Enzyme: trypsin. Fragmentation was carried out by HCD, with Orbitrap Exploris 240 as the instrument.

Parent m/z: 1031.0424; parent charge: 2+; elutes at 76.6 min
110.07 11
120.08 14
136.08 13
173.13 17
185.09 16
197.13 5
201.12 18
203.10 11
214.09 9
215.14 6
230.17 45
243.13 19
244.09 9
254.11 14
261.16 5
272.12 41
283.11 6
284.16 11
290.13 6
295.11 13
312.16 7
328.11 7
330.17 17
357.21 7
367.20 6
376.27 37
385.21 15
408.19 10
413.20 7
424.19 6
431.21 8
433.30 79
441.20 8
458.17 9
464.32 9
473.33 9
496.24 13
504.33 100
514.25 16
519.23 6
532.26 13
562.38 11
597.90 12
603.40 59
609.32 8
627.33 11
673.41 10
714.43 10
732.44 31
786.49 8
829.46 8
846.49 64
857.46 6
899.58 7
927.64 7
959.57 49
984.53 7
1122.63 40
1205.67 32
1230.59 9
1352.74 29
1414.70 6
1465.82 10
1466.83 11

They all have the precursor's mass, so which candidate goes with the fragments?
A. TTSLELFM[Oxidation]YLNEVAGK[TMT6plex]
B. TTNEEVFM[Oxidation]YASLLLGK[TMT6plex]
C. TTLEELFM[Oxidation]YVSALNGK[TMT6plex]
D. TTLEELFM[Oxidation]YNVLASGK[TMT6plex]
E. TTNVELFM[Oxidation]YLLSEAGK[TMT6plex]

Choice A, TTSLELFM[Oxidation]YLNEVAGK[TMT6plex]. b and y ions matched: 11 for A, 3 for B, 3 for C, 3 for D and 4 for E.

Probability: 99%
Peak identities: immonium F (120.08); immonium Y (136.08); SL-CO internal (173.13); b(2)-H2O+ (185.09); SL internal (201.12); b(2)+ (203.10); LE-CO internal (215.14); tag ion (230.17); LE internal (243.13); NE internal (244.09); LF internal (261.16); b(3)-H2O+ (272.12); b(3)+ (290.13); FM[Oxidation] internal (295.11); SLE-H2O internal (312.16); SLE internal (330.17); y(1)+ (376.27); b(4)-H2O+ (385.21); LFM[Oxidation] internal (408.19); M[Oxidation]YL internal (424.19); TSLE internal (431.21); y(2)+ (433.30); FM[Oxidation]Y internal (458.17); y(3)+ (504.33); b(5)-H2O+ (514.25); b(5)+ (532.26); y(4)+ (603.40); b(6)-H2O+ (627.33); y(5)-H2O+ (714.43); y(5)+ (732.44); y(6)-NH3+ (829.46); y(6)+ (846.49); y(7)+ (959.57); y(8)+ (1122.63); y(9)-CH4SO+ (1205.67); y(10)-CH4SO+ (1352.74); y(11)-CH4SO+ (1465.82); y(11)-CH4SO+ isotope (1466.83)